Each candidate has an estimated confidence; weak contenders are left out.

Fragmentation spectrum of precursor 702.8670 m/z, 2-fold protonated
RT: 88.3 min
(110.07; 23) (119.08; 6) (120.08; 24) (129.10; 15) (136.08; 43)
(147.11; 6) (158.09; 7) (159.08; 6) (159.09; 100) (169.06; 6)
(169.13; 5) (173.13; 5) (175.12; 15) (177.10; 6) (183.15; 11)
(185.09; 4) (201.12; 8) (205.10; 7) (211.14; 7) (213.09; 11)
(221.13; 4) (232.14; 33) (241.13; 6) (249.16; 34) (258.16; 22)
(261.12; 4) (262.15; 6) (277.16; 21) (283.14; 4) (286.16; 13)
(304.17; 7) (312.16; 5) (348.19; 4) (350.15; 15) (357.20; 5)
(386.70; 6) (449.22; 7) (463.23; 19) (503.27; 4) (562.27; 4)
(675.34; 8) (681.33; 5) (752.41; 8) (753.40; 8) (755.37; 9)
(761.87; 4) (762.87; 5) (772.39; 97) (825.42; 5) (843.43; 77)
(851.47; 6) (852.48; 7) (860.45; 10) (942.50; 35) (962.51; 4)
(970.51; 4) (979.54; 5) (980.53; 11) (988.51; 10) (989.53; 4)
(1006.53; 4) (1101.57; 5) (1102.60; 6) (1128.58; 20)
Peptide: LYWVAPLNTDGR (99%)
Mods: none
Chemical formula: C65H97N17O18
Theoretical neutral mass: 1403.7197 Da
Precursor mass error: -0.2 ppm
Cleavages seen: 7 of 11
Protein: Olfactomedin-4 (OLFM4, Q6UX06)
Location: 287-298
Organism: Homo sapiens
Peptide ends: one end was not made by the enzyme
Stretches of unproven order: L1-Y2, L7-D10
Assignments:
imm. Y: 136.08
y1-NH3+: 158.09
imm. W: 159.09
y1+: 175.12
PL-CO internal: 183.15
PL internal: 211.14
y2+: 232.14
a2+: 249.16
WV-CO internal: 258.16
b2+: 277.16
WV internal: 286.16
YW internal: 350.15
WVA internal: 357.20
y7++: 386.70
YWV internal: 449.22
b3+: 463.23
y6+: 675.34
y7-NH3+: 755.37
y7+: 772.39
y8-H2O+: 825.42
y8+: 843.43
y9+: 942.50
y10+: 1128.58

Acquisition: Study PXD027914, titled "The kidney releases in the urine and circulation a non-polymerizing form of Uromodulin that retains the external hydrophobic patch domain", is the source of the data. Organism: Homo sapiens. Conditions of this sample: material: urine; method: Orbitrap Exploris 480, FAIMS 3 compensation voltages, 180 min gradient. Enzymatic digestion was performed using trypsin. Fragmented by HCD.